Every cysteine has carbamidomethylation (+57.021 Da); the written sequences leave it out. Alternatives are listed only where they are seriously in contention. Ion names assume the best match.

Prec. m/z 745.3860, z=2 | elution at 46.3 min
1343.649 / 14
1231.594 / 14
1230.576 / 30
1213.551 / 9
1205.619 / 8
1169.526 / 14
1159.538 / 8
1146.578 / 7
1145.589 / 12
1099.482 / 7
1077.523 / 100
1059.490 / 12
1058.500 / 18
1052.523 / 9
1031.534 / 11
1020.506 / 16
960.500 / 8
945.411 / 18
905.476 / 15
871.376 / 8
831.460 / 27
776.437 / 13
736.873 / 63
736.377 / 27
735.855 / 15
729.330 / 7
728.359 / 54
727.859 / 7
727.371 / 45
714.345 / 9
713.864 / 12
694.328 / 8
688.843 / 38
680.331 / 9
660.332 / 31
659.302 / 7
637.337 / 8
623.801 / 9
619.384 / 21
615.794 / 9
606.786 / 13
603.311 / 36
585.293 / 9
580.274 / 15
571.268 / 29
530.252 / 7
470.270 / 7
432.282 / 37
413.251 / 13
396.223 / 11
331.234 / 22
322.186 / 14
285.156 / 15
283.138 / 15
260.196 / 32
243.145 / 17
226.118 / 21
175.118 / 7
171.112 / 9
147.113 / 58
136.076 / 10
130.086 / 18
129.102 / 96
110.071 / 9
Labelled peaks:
- y1, 147.113
- y2, 260.196
- y3, 331.234
- y4, 432.282
- y7, 776.437
- y8, 905.476
- y9, 1020.506
- y10, 1077.523
- y11, 1205.619
- y11 2+, 603.311
- y12 2+, 660.332
- y13 2+, 688.843
- b2, 171.112
- b3, 285.156
- b4, 413.251
- b5, 470.270
- b6, 585.293
- b7, 714.345
- b9, 945.411
- b10, 1058.500
- b11, 1159.538
- b11 2+, 580.274
- b12, 1230.576
- b12 2+, 615.794
- b13, 1343.649
- y1-H2O, 129.102
- y1-NH3, 130.086
- y13-NH3 2+, 680.331
- b4-NH3, 396.223
- b11-H2O 2+, 571.268
- b12-NH3, 1213.551
- b12-H2O 2+, 606.786
- prec-H2O 2+, 736.377
- prec-NH3 2+, 736.873
- int NK, 243.145
Leading candidate: LGNKGDECAITAIK
Match probability: 0.99
Mods: only the fixed ones | Explained intensity: 68% | Observed mass: 1488.757 Da
Probably co-isolated: TDKNAEPDPVYIK, 2+, precursor 745.38. Ions: y5 619.384, b6 659.302, y7 831.460, b8 871.376, y8 960.500, y9 1031.534, y10 1145.589

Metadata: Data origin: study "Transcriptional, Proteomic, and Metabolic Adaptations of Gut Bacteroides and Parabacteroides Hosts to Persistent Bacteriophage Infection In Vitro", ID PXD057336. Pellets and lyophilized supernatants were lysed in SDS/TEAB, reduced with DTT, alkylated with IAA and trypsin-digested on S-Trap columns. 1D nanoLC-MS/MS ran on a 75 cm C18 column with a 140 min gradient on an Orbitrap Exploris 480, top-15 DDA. Digestion: trypsin. The instrument in this experiment was Orbitrap Exploris 480; ions were fragmented by HCD.